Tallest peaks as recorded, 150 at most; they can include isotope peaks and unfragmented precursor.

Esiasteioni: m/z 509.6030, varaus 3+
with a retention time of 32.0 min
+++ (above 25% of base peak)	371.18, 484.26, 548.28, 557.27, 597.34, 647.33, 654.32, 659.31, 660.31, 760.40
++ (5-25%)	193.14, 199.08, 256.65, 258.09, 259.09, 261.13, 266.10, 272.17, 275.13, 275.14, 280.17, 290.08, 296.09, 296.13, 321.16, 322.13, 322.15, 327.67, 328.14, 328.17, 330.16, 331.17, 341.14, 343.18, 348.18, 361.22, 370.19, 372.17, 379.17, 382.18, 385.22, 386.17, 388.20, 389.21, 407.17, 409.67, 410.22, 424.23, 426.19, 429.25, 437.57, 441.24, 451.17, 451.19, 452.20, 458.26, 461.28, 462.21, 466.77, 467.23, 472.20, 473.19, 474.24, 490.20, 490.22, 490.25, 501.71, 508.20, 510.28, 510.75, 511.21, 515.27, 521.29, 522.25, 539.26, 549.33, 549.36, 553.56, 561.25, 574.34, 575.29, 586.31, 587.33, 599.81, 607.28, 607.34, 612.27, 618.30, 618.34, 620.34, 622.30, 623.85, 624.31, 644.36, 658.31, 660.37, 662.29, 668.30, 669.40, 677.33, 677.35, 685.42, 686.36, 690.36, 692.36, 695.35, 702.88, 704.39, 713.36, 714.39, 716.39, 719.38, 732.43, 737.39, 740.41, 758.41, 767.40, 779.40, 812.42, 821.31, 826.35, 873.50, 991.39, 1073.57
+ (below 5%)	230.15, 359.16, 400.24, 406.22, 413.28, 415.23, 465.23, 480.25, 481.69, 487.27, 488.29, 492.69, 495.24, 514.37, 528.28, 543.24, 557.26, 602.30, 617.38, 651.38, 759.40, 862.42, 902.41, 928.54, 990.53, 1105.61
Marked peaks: 230.15 (y(2)-H2O), 258.09 (b(2)), 296.13 (internal GHT), 327.67 (y(6)++), 343.18 (a(3)), 371.18 (b(3)), 385.22 (y(3)), 407.17 (internal PDGH), 424.23 (y(4)-H2O), 484.26 (b(4)), 539.26 (y(5)-H2O), 557.27 (y(5)), 597.34 (b(5)), 654.32 (y(6)), 760.40 (b(6)), 767.40 (y(7)), 873.50 (b(7))
Peptide: PC[Carbamidomethyl]ILIYIPDGHTK
Chance of being right: 0.99
Not ruled out: none in contention
Modifications: carbamidomethylation on C2; Elemental formula: C70H111N17O19S; Precursor mass error: -6.0 ppm; Share of listed intensity explained: 27%; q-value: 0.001; Precursor neutral mass: 1525.787 Da; Residues whose order the peaks leave open: P1-C2, D9-G10, H11-K13

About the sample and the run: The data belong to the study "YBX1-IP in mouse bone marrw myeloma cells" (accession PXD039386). Taxon: Mus musculus. Sample details: material: bone marrow myeloma cells; treatment: immunoprecipitation with anti-YBX1 antibody; extract: YBX1 immunoprecipitate, in-gel trypsin digest. Digestion: trypsin. The spectra come from Q Exactive HF, and fragmentation was by CID.